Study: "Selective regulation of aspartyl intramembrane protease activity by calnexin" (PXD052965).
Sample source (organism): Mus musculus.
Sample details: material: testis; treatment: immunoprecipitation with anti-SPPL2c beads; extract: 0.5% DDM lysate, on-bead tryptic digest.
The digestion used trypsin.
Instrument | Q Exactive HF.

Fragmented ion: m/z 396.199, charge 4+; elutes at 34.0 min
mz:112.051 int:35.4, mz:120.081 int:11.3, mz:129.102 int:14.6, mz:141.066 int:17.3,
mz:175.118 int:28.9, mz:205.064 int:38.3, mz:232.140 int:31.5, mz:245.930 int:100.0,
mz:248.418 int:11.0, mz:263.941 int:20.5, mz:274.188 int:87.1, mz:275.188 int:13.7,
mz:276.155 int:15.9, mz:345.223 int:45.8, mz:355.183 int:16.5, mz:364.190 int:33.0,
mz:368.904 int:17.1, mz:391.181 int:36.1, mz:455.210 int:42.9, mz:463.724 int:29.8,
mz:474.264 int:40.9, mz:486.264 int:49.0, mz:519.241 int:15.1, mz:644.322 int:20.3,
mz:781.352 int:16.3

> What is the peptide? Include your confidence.
#1 LRGDHSDQQAELGR, probability 0.99

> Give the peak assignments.
175.12 [y1] | 232.14 [y2] | 345.22 [y3] | 474.26 [y4] | 781.35 [b7] | 391.18 [b7++] | 455.21 [b8++] | 519.24 [b9++]

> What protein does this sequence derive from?
Peroxisomal acyl-coenzyme A oxidase 3 (Acox3, Q9EPL9), residues 385 to 398.